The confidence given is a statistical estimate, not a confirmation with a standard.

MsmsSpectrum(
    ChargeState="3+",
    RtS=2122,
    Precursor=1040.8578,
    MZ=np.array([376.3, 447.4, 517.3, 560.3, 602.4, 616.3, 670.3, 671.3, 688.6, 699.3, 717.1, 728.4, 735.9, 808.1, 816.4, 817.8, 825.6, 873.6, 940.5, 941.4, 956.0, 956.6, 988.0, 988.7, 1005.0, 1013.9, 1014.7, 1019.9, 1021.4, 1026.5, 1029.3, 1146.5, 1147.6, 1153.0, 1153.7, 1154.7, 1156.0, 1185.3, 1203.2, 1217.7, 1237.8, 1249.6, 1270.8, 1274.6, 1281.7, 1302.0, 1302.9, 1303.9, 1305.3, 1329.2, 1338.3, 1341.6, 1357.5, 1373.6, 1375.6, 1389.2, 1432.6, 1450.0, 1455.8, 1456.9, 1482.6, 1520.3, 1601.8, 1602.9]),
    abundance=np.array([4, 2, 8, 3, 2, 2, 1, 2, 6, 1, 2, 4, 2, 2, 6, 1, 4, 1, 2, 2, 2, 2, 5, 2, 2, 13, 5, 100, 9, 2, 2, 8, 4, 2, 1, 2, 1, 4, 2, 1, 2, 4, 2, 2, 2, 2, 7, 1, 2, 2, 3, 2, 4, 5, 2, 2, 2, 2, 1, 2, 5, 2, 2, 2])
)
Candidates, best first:
1. (+229.16)-DGDVTVTNDGATILSMM(+15.99)DVDHQIAK(+229.16): 0.65
2. (+229.16)-DGDVTVTNDGATILSM(+15.99)MDVDHQIAK(+229.16): 0.30
The doubt is over which residue is modified.
From protein: T-complex protein 1 subunit epsilon (CCT5, P48643)
Organism: Homo sapiens
Marked peaks (best match): [(376.3, "y1"), (447.4, "y2"), (517.3, "b3"), (560.3, "y3"), (616.3, "b4"), (816.4, "b6"), (825.6, "y5"), (988.0, "y16++"), (1021.4, "y7-H2O"), (1146.5, "b9"), (1147.6, "b9 M+1"), (1274.6, "b11"), (1302.9, "y22++"), (1375.6, "b12"), (1601.8, "b14"), (1602.9, "b14 M+1")]

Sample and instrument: The sample comes from Homo sapiens. Experimental condition: material: cell line lysate. Peptides were generated by digestion with trypsin. Fragmentation by CID; spectra measured on Orbitrap Fusion. The fragment scans are low resolution (about ±0.5 m/z).